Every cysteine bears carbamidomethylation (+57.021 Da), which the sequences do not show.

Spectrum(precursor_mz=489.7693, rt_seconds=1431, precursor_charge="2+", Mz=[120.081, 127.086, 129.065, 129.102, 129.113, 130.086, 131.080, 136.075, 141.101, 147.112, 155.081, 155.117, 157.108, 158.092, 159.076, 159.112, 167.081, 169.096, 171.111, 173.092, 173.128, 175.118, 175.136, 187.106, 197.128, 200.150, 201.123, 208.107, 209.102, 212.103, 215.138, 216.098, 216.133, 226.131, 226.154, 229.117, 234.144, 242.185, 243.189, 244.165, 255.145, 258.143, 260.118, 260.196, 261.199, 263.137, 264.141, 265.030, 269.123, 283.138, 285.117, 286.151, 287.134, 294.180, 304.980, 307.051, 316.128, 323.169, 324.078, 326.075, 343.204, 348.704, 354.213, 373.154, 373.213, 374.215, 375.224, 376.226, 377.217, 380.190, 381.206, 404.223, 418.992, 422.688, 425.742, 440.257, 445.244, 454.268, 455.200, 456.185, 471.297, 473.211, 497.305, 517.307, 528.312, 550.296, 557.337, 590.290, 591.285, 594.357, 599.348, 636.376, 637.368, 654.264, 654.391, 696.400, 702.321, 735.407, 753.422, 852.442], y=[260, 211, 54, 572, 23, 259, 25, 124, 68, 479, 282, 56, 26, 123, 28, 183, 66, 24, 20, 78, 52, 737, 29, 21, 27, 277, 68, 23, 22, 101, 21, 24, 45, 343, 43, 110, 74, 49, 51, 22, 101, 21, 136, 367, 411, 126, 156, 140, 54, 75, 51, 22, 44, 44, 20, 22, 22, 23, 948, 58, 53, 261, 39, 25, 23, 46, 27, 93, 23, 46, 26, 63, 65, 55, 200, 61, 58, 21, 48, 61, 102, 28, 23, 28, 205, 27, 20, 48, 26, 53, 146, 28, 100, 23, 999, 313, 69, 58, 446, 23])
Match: AGPGPAGPNLK, probability 99%
Modifications: none; Chemical formula: C43H71N13O13; Mass error: -5.5 ppm; Bonds covered: 7 of 10; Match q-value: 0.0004; Source protein: Ankyrin repeat and SOCS box protein 1 (Asb1, Q9WV74); Taxon: Mus musculus; Residues the ladder does not order: A1-G2, G7-N9
What each peak is:
mz,ion
129.065,b2
129.102,y1-18
130.086,y1-17
147.112,y1
208.107,b3-18
212.103,GPG internal
242.185,y2-18
255.145,a4
260.196,y2
269.123,GPN internal
283.138,b4
323.169,PGPA internal
348.704,y7(2+)
377.217,y8(2+)
380.190,b5
425.742,y9(2+)
454.268,y4-17
528.312,y5
550.296,PAGPNL internal
599.348,y6
696.400,y7
702.321,b9-17
753.422,y8

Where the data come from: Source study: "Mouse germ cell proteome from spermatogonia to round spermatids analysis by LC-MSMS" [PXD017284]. The sample is from Mus musculus. The enzyme used for digestion was trypsin. Instrument: Q Exactive HF (fragmentation by HCD).